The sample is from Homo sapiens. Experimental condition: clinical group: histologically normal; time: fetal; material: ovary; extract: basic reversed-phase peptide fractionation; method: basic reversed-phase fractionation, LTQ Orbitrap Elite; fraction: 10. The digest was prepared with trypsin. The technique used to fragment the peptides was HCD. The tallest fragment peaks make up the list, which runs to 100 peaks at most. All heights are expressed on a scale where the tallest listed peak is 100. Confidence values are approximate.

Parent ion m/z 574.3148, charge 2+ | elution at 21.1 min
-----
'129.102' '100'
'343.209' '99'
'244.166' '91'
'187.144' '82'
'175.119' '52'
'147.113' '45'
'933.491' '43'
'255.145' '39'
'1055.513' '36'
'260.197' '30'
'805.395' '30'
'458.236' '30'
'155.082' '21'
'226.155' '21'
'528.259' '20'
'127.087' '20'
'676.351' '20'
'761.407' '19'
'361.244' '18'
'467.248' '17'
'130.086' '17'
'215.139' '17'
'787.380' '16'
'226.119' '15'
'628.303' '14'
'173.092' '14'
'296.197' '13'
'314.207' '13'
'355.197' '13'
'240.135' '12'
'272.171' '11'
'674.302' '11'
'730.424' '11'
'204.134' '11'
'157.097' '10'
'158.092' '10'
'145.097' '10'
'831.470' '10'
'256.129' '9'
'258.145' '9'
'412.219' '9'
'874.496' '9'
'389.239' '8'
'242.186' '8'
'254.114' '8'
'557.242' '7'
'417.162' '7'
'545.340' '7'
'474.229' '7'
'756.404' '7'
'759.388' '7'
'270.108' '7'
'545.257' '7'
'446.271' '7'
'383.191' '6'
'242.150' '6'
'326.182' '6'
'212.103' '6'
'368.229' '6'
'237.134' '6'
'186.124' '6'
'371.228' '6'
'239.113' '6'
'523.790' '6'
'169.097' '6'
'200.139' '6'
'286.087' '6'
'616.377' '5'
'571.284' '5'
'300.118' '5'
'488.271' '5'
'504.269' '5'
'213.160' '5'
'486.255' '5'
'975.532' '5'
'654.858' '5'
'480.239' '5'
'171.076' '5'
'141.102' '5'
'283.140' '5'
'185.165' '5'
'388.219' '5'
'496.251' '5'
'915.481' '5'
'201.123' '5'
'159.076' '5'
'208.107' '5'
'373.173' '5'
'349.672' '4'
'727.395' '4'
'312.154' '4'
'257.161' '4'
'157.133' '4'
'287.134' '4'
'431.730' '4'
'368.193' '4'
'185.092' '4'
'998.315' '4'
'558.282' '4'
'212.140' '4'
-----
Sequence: TIKETADELK
Probability: 99%
Other candidates: none close
Formula: C49H86N12O19 | Monoisotopic mass: 1146.6132 Da | Error: +1.6 ppm | Bonds covered: 8 of 9 | Protein: Mitogen-activated protein kinase kinase kinase 4 (MAP3K4, Q9Y6R4) | Residues: 1383-1392 | Taxon: Homo sapiens | Precursor neutral mass: 1146.615 Da
Assignments: {"129.102": "y1-18", "130.086": "y1-17", "147.113": "y1", "187.144": "a2", "215.139": "b2", "242.186": "y2-18", "260.197": "y2", "371.228": "y3-18", "389.239": "y3", "417.162": "ETAD internal", "467.248": "y8^2", "486.255": "y4-18", "504.269": "y4", "523.790": "y9^2", "558.282": "y5-17", "676.351": "y6", "759.388": "b7", "787.380": "y7-18", "805.395": "y7", "915.481": "y8-18", "933.491": "y8"}